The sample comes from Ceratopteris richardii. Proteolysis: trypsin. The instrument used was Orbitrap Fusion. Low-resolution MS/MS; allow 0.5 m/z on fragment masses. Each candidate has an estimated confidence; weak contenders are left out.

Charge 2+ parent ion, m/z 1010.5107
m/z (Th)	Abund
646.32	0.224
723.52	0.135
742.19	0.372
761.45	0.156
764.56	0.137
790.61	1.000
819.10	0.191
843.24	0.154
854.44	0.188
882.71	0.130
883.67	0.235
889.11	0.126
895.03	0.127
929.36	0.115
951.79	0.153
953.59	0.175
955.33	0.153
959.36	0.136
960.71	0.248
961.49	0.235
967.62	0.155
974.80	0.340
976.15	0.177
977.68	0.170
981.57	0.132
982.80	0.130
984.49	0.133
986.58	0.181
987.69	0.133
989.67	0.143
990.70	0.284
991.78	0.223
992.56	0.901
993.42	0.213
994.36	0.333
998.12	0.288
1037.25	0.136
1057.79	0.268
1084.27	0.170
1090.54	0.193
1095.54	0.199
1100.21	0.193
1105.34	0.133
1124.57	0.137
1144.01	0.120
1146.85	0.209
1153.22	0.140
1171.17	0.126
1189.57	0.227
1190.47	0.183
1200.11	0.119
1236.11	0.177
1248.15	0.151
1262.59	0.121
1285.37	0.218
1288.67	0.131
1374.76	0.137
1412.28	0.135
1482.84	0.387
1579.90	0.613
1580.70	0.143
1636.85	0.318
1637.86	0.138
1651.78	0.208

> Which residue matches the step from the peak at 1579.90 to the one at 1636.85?
For a gap of 56.95, the match is glycine (G), with residue mass 57.02.

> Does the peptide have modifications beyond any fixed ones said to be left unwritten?
No, none.

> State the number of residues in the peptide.
20 residues in total.

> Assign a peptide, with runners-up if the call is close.
GPASAGPPPVVESIDYNPPR
ID confidence: 0.99

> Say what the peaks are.
646.32 is y5; 761.45 is y6; 961.49 is y8; 1090.54 is y9; 1189.57 is y10; 1288.67 is y11; 1482.84 is y13; 742.19 is y13^2+; 1579.90 is y14; 790.61 is y14^2+; 1636.85 is y15; 819.10 is y15^2+; 854.44 is y16^2+; 1374.76 is b15; 1651.78 is b17; 1190.47 is y10 13C; 1637.86 is y15 13C

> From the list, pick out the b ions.
b15 and b17.

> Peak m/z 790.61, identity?
m/z 790.61 is y14^2+: the last 14 residues (PPPVVESIDYNPPR), charge 2+.

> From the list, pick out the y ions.
y5, y6, y8, y9, y10, y11, y13, y14, y15 and y16.